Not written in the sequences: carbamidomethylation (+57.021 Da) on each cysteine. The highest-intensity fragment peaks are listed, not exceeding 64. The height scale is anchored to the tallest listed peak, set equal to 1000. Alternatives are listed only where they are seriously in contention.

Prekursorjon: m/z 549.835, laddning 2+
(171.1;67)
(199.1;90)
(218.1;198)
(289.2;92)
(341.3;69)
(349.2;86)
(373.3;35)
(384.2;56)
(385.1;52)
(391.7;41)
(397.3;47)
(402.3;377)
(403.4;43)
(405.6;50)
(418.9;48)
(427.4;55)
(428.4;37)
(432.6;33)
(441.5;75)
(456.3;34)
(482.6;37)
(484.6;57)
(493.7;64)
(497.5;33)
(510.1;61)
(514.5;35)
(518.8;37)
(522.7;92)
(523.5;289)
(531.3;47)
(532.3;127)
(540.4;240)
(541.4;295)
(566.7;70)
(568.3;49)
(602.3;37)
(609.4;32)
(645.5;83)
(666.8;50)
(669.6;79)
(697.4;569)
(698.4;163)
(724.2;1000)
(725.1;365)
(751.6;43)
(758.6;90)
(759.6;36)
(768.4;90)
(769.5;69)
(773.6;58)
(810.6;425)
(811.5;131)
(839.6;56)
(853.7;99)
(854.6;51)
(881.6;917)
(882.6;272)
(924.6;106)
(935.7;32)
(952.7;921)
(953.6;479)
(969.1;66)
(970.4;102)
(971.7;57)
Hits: {"IARINELAAK": "confident"}
PTMs: none
Theoretical neutral mass: 1097.6557 Da
Backbone bonds with an ion: 7 of 9
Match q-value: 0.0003
Order not shown by the fragments: I1-R3
Fragment annotation: 218.1 = y(2)+, 289.2 = y(3)+, 402.3 = y(4)+, 531.3 = y(5)+, 645.5 = y(6)+, 758.6 = y(7)+, 341.3 = b(3)+, 568.3 = b(5)+, 697.4 = b(6)+, 349.2 = b(6)++, 810.6 = b(7)+, 881.6 = b(8)+, 952.7 = b(9)+, 384.2 = y(4)-H2O+, 540.4 = a(5)+, 924.6 = a(9)+, 403.4 = y(4)+ iso1, 698.4 = b(6)+ iso1, 759.6 = y(7)+ iso1, 811.5 = b(7)+ iso1, 882.6 = b(8)+ iso1, 953.6 = b(9)+ iso1

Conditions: The sample was obtained from Bacillus subtilis subsp. subtilis str. 168. Cells sonicated; optional small-protein enrichment on 8.5 nm pore styrene-divinylbenzene resin; TCEP/iodoacetamide; digestion with trypsin, Lys-C or Arg-C (RapiGest in main experiment); C18 tips; nanoLC C18 20 cm; top20 CID on Orbitrap Elite or top10 HCD on Q Exactive. Sample conditions: strain: 168 trp+; material: cells (intracellular proteins); extract: Lys-C digest; method: LTQ Orbitrap Elite, CID. Protein digestion was performed with trypsin. Fragmented by CID. Expect fragment mass errors of up to 0.5 m/z.